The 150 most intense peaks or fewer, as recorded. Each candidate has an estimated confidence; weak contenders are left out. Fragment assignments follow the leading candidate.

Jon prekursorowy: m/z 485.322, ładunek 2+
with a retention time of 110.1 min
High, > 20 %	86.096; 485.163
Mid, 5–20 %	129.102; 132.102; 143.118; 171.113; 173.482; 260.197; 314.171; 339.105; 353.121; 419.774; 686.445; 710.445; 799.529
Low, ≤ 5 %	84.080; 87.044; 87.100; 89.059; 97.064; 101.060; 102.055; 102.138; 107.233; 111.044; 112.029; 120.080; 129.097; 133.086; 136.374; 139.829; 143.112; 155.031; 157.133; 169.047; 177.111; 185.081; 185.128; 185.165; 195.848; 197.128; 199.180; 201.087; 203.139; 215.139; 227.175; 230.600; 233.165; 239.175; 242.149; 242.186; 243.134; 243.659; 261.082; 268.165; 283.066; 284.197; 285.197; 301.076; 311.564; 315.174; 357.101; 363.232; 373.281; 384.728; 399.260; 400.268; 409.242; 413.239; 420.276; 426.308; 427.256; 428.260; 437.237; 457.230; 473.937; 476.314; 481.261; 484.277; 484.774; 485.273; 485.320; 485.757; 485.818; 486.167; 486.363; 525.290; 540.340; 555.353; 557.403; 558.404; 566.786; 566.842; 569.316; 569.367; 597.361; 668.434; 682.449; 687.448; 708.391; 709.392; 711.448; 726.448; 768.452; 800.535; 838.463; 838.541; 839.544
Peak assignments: imm(K-NH3) at 84.08, imm(L/I) at 86.10, imm(L/I) isotope at 87.10, imm(E) at 102.06, y1 at 132.10, a2 at 143.12, int AL-CO at 157.13, b2 at 171.11, int AL at 185.13, int LL-CO at 199.18, int EA at 201.09, int LE-CO at 215.14, int LL at 227.18, y2-H2O at 242.19, int LE at 243.13, y2 at 260.20, b3 at 284.20, int LEA at 314.17, int LEA isotope at 315.17, y3 at 373.28, y7^2 at 400.27, b4 at 413.24, b8^2 at 419.77, b8^2 isotope at 420.28, int ALLK at 426.31, int LLEA at 427.26, int LLEA isotope at 428.26, precursor-H2O^2 at 476.31, precursor^2 at 485.32, precursor^2 isotope at 485.82, y5 at 557.40, y5 isotope at 558.40, a6 at 569.37, b6 at 597.36, y6-H2O at 668.43, a7 at 682.45, y6 at 686.45, y6 isotope at 687.45, b7 at 710.45, b7 isotope at 711.45, y7 at 799.53, y7 isotope at 800.54, b8 at 838.54, b8 isotope at 839.54
Likeliest peptide: GLLEALLKI
Posterior probability: 0.99
Modifications: none
Calculated monoisotopic mass: 968.6270 Da
Share of listed intensity explained: 46%
Observed mass: 968.629 Da
Order not fixed by the main ion series: G1-L2, A5-L6

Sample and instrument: Species sampled: Homo sapiens. Sample conditions: run type: fraction series; strain: SK-N-MC expressing HLA-A*02:01; material: cells; health: Ewing sarcoma; treatment: interferon gamma; dose: 100 IU/mL; time: 24 h; extract: HLA class I peptides (bb7.2 immunoprecipitation); fraction: 8. The peptides under study were measured in the absence of a protease digestion step. The fragmentation method was HCD, and the measurements were made on Orbitrap Fusion.